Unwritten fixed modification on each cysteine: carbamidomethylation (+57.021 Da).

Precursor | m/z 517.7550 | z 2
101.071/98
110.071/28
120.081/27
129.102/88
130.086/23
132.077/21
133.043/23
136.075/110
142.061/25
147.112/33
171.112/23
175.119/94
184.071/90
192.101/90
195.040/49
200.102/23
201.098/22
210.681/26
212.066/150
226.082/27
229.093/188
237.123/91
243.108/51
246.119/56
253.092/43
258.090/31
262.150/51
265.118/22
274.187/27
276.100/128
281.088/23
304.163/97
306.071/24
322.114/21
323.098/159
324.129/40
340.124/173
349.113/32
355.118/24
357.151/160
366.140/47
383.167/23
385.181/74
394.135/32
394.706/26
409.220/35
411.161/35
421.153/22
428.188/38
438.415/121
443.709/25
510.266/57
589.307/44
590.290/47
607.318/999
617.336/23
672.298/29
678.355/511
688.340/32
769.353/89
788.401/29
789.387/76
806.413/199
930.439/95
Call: NNQAPTFSR - high
Mods: none | Precursor mass error: +1.3 ppm | Explained intensity: 62% | Bonds covered: 7 of 8 | Observed mass: 1033.495 Da
What each peak is:
- 101.071: immonium Q
- 120.081: immonium F
- 175.119: y_1
- 200.102: QA internal
- 201.098: a_2
- 212.066: b_2-17
- 229.093: b_2
- 243.108: NQ internal
- 262.150: y_2
- 304.163: y_5^2+
- 340.124: b_3-17
- 357.151: b_3
- 394.706: y_7-18^2+
- 409.220: y_3
- 411.161: b_4-17
- 428.188: b_4
- 510.266: y_4
- 589.307: y_5-18
- 590.290: y_5-17
- 607.318: y_5
- 678.355: y_6
- 788.401: y_7-18
- 789.387: y_7-17
- 806.413: y_7

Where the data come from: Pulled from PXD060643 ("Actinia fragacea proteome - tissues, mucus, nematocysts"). This one is from Actinia fragacea. Conditions of this sample: material: nematocysts; extract: SDT buffer protein extract, trypsin digest. The enzyme used for digestion was trypsin. These spectra were measured on Q Exactive HF.